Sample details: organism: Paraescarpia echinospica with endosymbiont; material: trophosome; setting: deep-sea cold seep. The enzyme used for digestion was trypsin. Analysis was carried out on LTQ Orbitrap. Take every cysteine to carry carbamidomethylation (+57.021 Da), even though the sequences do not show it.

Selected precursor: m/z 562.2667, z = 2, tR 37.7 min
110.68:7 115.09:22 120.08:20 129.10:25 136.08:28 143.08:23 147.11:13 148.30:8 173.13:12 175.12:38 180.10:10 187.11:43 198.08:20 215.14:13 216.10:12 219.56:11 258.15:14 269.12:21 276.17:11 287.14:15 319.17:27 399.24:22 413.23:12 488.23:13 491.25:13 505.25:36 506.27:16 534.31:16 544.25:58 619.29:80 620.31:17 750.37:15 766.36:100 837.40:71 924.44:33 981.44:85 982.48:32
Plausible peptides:
1. AAGSAFNWSGR 99%
Formula: C49H70N16O15; Precursor mass error: -1.6 ppm; Explained intensity: 59%; Measured neutral mass: 1122.519 Da; Cleavage: one end was not made by the enzyme; Residues whose order the peaks leave open: S9-G10
Assigned peaks:
115.09,a2
120.08,Imm-F
143.08,b2
175.12,y1
216.10,int. AGS
269.12,b4-18
287.14,b4
319.17,y3
488.23,y4-17
505.25,b6
619.29,b7
766.36,y6
837.40,y7
924.44,y8
981.44,y9